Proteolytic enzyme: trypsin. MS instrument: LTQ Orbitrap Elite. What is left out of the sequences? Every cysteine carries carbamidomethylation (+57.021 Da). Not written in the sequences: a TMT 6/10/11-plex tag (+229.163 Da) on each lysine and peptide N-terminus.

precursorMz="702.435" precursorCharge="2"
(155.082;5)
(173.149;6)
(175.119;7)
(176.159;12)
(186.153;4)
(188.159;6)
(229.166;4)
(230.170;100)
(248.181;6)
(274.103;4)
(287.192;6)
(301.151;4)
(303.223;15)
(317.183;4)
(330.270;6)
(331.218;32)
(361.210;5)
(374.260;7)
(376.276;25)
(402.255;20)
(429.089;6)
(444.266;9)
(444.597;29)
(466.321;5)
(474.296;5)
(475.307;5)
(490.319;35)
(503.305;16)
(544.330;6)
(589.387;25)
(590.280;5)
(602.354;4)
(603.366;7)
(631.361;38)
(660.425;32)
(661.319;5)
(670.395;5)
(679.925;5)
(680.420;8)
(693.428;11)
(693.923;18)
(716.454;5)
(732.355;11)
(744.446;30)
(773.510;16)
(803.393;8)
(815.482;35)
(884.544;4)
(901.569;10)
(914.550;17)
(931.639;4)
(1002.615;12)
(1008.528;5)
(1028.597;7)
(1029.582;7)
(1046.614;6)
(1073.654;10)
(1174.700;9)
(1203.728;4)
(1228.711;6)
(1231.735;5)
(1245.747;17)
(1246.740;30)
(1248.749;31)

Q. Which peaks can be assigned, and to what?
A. 230.170 is tag ion, 301.151 is internal ATQ, 303.223 is a1, 331.218 is b1, 374.260 is a2, 376.276 is y1, 402.255 is b2, 475.307 is a3, 490.319 is y2, 503.305 is b3, 589.387 is y3, 603.366 is a4, 631.361 is b4, 660.425 is y4, 693.428 is parent-H2O++, 693.923 is parent-NH3++, 716.454 is a5, 744.446 is b5, 773.510 is y5, 815.482 is b6, 884.544 is y6-NH3, 901.569 is y6, 914.550 is b7, 1002.615 is y7, 1028.597 is b8, 1073.654 is y8

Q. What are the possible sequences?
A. {"TATQLAVNK": "very high"}

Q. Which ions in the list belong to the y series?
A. y1, y2, y3, y4, y5, y6, y7 and y8.

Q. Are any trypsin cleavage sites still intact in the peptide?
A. None.

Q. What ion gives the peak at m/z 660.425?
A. The signal at m/z 660.425 corresponds to y4, namely the last 4 residues (AVNK), charge 1+.

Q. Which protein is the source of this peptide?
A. T-complex protein 1 subunit eta (Cct7, A0A8I6AR12), residues 127 to 135 (not unique: other genes encoding it, 2).